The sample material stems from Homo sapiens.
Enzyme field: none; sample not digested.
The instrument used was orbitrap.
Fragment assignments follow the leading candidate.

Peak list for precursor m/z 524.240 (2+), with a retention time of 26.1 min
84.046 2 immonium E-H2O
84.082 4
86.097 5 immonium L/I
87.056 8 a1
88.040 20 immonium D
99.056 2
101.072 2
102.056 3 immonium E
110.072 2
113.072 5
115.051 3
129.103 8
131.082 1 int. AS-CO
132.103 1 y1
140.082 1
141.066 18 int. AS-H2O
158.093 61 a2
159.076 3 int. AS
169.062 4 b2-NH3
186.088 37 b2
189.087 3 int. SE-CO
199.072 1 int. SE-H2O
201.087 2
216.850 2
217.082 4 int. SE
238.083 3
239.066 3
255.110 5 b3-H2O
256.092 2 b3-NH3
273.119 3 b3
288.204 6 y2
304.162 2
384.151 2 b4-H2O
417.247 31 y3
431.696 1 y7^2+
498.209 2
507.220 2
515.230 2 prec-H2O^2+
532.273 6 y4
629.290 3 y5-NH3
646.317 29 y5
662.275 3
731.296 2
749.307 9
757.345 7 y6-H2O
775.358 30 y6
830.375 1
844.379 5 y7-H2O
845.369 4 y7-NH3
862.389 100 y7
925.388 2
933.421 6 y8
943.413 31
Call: NASENDERL (prob. 99%)
Molecular formula: C40H66N14O19; Theoretical neutral mass: 1046.4629 Da; Explained intensity: 82%; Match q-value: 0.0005; Taxon: Homo sapiens; Measured neutral mass: 1046.465 Da; Order not fixed by the main ion series: none